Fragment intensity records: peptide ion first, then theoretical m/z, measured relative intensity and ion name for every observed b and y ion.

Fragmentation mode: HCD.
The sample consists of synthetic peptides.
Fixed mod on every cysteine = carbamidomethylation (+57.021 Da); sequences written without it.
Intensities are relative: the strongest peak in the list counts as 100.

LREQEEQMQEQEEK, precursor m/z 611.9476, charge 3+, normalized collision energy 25
147.113/15 (y1)
270.192/11 (b2)
276.155/15 (y2)
328.672/12 (b5^2)
331.653/2 (y5^2)
393.193/40 (b6^2)
395.682/15 (y6^2)
399.235/3 (b3)
405.198/17 (y3)
457.222/64 (b7^2)
461.203/24 (y7^2)
522.743/24 (b8^2)
525.232/12 (y8^2)
527.294/28 (b4)
533.257/30 (y4)
586.772/13 (b9^2)
651.293/11 (b10^2)
654.275/2 (y10^2)
656.336/56 (b5)
662.299/79 (y5)
715.322/2 (b11^2)
779.844/7 (b12^2)
785.379/66 (b6)
790.358/100 (y6)
844.365/2 (b13^2)
913.437/92 (b7)
921.398/85 (y7)
1044.478/22 (b8)
1049.457/22 (y8)
1172.536/3 (b9)

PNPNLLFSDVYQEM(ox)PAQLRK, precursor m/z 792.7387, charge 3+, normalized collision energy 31
147.113/3 (y1)
212.103/100 (b2)
303.214/3 (y2)
356.727/8 (y6^2)
416.298/9 (y3)
423.199/7 (b4)
536.283/13 (b5)
544.357/7 (y4)
615.394/4 (y5)
640.327/4 (y10^2)
649.367/12 (b6)
689.861/3 (y11^2)
712.446/69 (y6)
747.375/3 (y12^2)
790.891/12 (y13^2)
859.482/20 (y7)
864.425/29 (y14^2)
920.967/19 (y15^2)
977.509/9 (y16^2)
988.524/21 (y8)
998.494/10 (b9)
1034.530/7 (y17^2)
1083.057/34 (y18^2)
1097.563/6 (b10)
1116.583/19 (y9)
1279.646/16 (y10)
1378.715/3 (y11)
1493.742/3 (y12)
1580.774/10 (y13)
1727.842/4 (y14)

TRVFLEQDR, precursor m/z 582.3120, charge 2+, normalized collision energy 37
175.119/100 (y1)
258.156/22 (b2)
290.146/6 (y2)
309.192/1 (b5^2)
357.224/6 (b3)
373.713/2 (b6^2)
418.204/27 (y3)
504.293/15 (b4)
531.788/10 (y8^2)
547.247/22 (y4)
617.377/24 (b5)
660.331/30 (y5)
746.420/34 (b6)
807.400/59 (y6)
874.478/8 (b7)
906.468/58 (y7)
989.505/36 (b8)

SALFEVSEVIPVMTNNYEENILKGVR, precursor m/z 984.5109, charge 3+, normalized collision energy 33
159.076/21 (b2)
175.119/14 (y1)
272.160/69 (b3)
274.187/3 (y2)
331.209/34 (y3)
419.229/16 (b4)
459.304/18 (y4)
529.304/2 (y9^2)
548.271/22 (b5)
572.388/18 (y5)
647.340/8 (b6)
667.857/2 (y11^2)
685.472/4 (y6)
724.878/3 (y12^2)
734.372/2 (b7)
775.402/6 (y13^2)
799.515/10 (y7)
840.922/19 (y14^2)
863.415/4 (b8)
890.457/3 (y15^2)
928.557/13 (y8)
938.983/100 (y16^2)
962.483/3 (b9)
995.525/21 (y17^2)
1045.059/3 (y18^2)
1057.600/16 (y9)
1109.580/2 (y19^2)
1153.096/6 (y20^2)
1202.631/4 (y21^2)
1220.663/13 (y10)
1267.152/1 (y22^2)
1334.706/12 (y11)
1340.686/1 (y23^2)
1448.749/14 (y12)
1549.797/19 (y13)
1680.837/14 (y14)
1779.906/4 (y15)
1876.959/37 (y16)
1990.043/2 (y17)

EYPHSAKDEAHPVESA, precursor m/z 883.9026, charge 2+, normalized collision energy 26
293.113/3 (b2)
306.130/5 (y3)
502.251/63 (y5)
527.225/7 (b4)
614.257/4 (b5)
633.281/7 (b11^2)
639.310/7 (y6)
681.807/3 (b12^2)
685.294/2 (b6)
689.323/4 (y13^2)
710.347/5 (y7)
731.341/15 (b13^2)
737.850/100 (y14^2)
795.863/23 (b14^2)
813.389/2 (b7)
819.381/14 (y15^2)
839.379/15 (b15^2)
839.389/15 (y8)
928.416/4 (b8)
954.416/4 (y9)
1057.458/3 (b9)
1082.511/6 (y10)
1128.496/3 (b10)
1153.548/8 (y11)
1240.580/13 (y12)
1265.555/33 (b11)
1377.639/5 (y13)

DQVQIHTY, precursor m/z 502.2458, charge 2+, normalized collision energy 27
182.081/7 (y1)
244.093/100 (b2)
283.129/7 (y2)
331.169/1 (y5^2)
343.161/15 (b3)
380.703/3 (y6^2)
420.188/32 (y3)
444.732/2 (y7^2)
471.220/5 (b4)
533.272/18 (y4)
584.304/2 (b5)
661.330/44 (y5)
721.363/1 (b6)
760.399/77 (y6)
822.410/1 (b7)

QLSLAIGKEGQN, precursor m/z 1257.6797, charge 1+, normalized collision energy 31
242.150/7 (b2)
329.182/8 (b3)
442.266/8 (b4)
513.303/27 (b5)
575.278/27 (y5)
626.387/10 (b6)
632.300/100 (y6)
745.384/36 (y7)
816.421/29 (y8)
929.505/6 (y9)
940.546/16 (b9)
997.568/14 (b10)
1016.537/17 (y10)
1125.626/17 (b11)

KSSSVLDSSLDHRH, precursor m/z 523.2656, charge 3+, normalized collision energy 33
156.077/50 (y1)
156.593/1 (y2^2)
216.134/7 (b2)
225.122/28 (y3^2)
282.635/10 (y4^2)
301.679/2 (b6^2)
303.166/3 (b3)
312.178/49 (y2)
339.178/10 (y5^2)
359.193/2 (b7^2)
382.694/10 (y6^2)
390.198/4 (b4)
402.709/1 (b8^2)
426.210/35 (y7^2)
449.237/100 (y3)
483.723/12 (y8^2)
489.267/27 (b5)
540.265/24 (y9^2)
564.264/40 (y4)
589.799/11 (y10^2)
602.351/8 (b6)
633.315/10 (y11^2)
676.831/19 (y12^2)
677.348/30 (y5)
706.860/3 (b13^2)
717.378/14 (b7)
720.347/36 (y13^2)
764.380/16 (y6)
804.410/4 (b8)
851.412/23 (y7)
891.442/5 (b9)
966.439/25 (y8)
1079.523/15 (y9)
1119.553/2 (b11)
1178.591/1 (y10)

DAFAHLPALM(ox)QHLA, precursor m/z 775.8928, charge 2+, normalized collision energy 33
187.071/13 (b2)
203.139/8 (y2)
334.140/40 (b3)
340.198/29 (y3)
405.177/14 (b4)
468.257/8 (y4)
542.236/100 (b5)
573.808/6 (y10^2)
609.327/5 (y11^2)
615.292/10 (y5)
655.320/89 (b6)
674.827/20 (b12^2)
718.379/3 (y13^2)
728.376/6 (y6)
731.369/7 (b13^2)
752.373/4 (b7)
799.413/5 (y7)
823.410/12 (b8)
896.466/65 (y8)
936.494/12 (b9)
1009.550/11 (y9)
1083.529/11 (b10)
1146.609/4 (y10)
1211.588/9 (b11)

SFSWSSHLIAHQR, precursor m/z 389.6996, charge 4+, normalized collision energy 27
175.119/7 (y1)
220.622/6 (y3^2)
235.108/14 (b2)
256.140/3 (y4^2)
292.172/2 (y7^3)
303.178/13 (y2)
312.682/2 (y5^2)
321.182/1 (y8^3)
350.193/6 (y9^3)
369.224/5 (y6^2)
412.220/4 (y10^3)
437.754/31 (y7^2)
440.236/16 (y3)
441.230/9 (y11^3)
481.270/13 (y8^2)
511.274/38 (y4)
524.786/100 (y9^2)
617.826/14 (y10^2)
624.358/40 (y5)
661.342/9 (y11^2)
737.442/26 (y6)
874.501/2 (y7)